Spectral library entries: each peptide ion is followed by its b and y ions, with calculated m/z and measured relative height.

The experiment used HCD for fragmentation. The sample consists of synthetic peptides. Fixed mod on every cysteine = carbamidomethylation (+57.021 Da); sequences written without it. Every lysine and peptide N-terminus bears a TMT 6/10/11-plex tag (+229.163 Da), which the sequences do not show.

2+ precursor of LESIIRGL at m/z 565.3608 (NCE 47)
132.102 8 "y1"
189.123 6 "y2"
343.254 18 "b1"
345.224 14 "y3"
458.309 10 "y4"
471.303 7 "b6++"
472.297 43 "b2"
499.813 1 "b7++"
559.329 100 "b3"
571.393 4 "y5"
658.425 23 "y6"
672.413 48 "b4"
785.497 10 "b5"
787.467 18 "y7"

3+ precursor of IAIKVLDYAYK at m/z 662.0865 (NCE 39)
343.254 22 "b1"
376.276 30 "y1"
414.291 16 "b2"
442.820 27 "b4++"
492.355 25 "b5++"
527.375 10 "b3"
539.339 21 "y2"
548.897 20 "b6++"
606.410 100 "b7++"
610.376 16 "y3"
687.942 13 "b8++"
723.460 15 "b9++"
729.442 8 "y8++"
773.440 42 "y4"
785.984 7 "y9++"
804.992 6 "b10++"
821.503 24 "y10++"
884.633 2 "b4"
888.466 15 "y5"
983.702 2 "b5"
1001.551 10 "y6"
1100.619 5 "y7"
1211.813 2 "b7"

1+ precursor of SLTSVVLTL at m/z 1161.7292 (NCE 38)
233.150 2 "y2"
317.202 35 "b1"
430.286 33 "b2"
531.334 43 "b3"
618.366 100 "b4"
717.434 77 "b5"
816.503 52 "b6"
929.587 12 "b7"
1030.635 3 "b8"

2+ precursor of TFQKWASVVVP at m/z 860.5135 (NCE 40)
116.071 9 "y1"
215.139 3 "y2"
331.218 6 "b1"
478.286 3 "b2"
575.345 17 "b5++"
606.345 5 "b3"
610.863 41 "b6++"
654.379 100 "b7++"
695.408 7 "y10++"
703.913 37 "b8++"
753.448 15 "b9++"
802.982 1 "b10++"
963.603 3 "b4"
1220.719 2 "b6"
1307.751 3 "b7"

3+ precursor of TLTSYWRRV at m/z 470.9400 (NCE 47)
274.187 13 "y2"
331.218 100 "b1"
433.735 1 "y6++"
444.302 46 "b2"
484.259 2 "y7++"
540.801 1 "y8++"
545.350 18 "b3"
632.382 8 "b4"